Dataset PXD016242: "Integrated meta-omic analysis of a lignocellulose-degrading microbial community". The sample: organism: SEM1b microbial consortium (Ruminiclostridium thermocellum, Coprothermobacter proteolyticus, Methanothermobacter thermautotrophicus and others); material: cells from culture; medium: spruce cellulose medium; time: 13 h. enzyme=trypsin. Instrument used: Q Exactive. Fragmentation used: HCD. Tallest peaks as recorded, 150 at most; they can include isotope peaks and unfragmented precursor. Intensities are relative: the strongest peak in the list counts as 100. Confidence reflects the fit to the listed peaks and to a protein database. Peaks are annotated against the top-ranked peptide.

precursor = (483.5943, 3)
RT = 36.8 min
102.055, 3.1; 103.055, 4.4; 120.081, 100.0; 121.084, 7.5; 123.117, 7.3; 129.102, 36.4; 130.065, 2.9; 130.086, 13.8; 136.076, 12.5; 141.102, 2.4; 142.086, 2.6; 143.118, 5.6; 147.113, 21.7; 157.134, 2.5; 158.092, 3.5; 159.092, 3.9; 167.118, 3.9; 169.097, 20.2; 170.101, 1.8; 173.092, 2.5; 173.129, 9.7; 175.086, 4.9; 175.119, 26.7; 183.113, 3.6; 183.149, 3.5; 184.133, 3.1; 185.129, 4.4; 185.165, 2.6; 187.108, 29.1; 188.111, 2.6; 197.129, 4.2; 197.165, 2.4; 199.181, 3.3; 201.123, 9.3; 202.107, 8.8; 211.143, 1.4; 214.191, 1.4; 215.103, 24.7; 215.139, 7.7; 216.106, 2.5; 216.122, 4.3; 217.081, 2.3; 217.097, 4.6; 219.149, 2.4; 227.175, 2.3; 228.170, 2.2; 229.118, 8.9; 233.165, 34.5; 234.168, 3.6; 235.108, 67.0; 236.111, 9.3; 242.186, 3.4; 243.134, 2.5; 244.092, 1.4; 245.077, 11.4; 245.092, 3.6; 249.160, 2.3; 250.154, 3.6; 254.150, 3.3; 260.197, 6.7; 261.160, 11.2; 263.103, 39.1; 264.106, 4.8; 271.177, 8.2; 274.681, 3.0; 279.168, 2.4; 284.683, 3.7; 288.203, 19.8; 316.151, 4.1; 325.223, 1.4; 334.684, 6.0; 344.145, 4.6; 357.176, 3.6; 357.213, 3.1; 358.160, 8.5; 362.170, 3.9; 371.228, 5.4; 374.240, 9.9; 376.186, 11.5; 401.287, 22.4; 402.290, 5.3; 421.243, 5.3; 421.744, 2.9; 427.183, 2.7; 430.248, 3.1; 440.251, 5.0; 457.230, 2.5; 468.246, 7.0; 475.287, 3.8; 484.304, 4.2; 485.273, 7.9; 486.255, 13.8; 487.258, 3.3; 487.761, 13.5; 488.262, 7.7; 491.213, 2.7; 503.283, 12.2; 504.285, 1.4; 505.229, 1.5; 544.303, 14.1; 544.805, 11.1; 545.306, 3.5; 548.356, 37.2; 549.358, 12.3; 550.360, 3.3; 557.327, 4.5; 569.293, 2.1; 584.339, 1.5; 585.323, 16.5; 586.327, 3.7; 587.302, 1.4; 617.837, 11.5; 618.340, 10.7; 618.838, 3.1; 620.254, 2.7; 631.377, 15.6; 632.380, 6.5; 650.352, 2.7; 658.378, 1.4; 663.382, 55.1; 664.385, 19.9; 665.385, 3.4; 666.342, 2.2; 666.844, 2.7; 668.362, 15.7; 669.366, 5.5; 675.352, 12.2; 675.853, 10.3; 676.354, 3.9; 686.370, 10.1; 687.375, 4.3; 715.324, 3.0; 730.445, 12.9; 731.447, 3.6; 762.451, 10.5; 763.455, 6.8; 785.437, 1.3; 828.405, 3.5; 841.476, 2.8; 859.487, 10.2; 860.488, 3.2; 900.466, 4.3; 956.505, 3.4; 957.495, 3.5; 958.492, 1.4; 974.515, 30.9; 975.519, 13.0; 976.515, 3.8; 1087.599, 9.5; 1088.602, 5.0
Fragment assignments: 147.113 is y1 +K, 260.197 is y2 +L, 374.240 is y3 +N, 503.283 is y4 +E, 631.377 is y5 +K, 730.445 is y6 +V, 859.487 is y7 +E, 430.248 is y7++, 974.515 is y8 +N[Deamidated], 487.761 is y8++, 1087.599 is y9 +L, 544.303 is y9++, 617.837 is y10++ +F, 675.352 is y11++ +D, 215.103 is b2 +VD, 362.170 is b3 +F, 129.102 is y1-H2O, 130.086 is y1-NH3, 242.186 is y2-H2O, 357.213 is y3-NH3, 485.273 is y4-H2O, 486.255 is y4-NH3, 841.476 is y7-H2O, 421.243 is y7-H2O++, 956.505 is y8-H2O, 957.495 is y8-NH3, 666.342 is y11-H2O++, 666.844 is y11-NH3++, 187.108 is a2, 344.145 is internal-N[Deamidated]EV, 357.176 is internal-ENL, 358.160 is internal-LN[Deamidated]E, 376.186 is internal-DFL, 457.230 is internal-LN[Deamidated]EV, 491.213 is internal-DFLN[Deamidated], 505.229 is internal-FLN[Deamidated]E, 102.055 is immonium E, 120.081 is immonium F, 121.084 is immonium F M+1, 188.111 is a2 M+1, 216.106 is b2 M+1, 421.744 is y7-H2O++ M+1, 487.258 is y4-NH3 M+1, 488.262 is y8++ M+1, 504.285 is y4 M+1, 544.805 is y9++ M+1, 545.306 is y9++ M+2, 618.340 is y10++ M+1, 618.838 is y10++ M+2, 632.380 is y5 M+1, 675.853 is y11++ M+1, 676.354 is y11++ M+2, 731.447 is y6 M+1, 860.488 is y7 M+1, 958.492 is y8-NH3 M+1, 975.519 is y8 M+1, 976.515 is y8 M+2, 1088.602 is y9 M+1
Leading candidate: VDFLN[Deamidated]EVKENLK, probability 99%
Modified residues: deamidation on N5
Formula: C65H105N15O22
Calculated mass: 1447.7559 Da
Intensity explained: 44%
Bond coverage: 11 of 11
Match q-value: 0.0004
Protein's organism: Coprothermobacter proteolyticus
Neutral mass: 1447.761 Da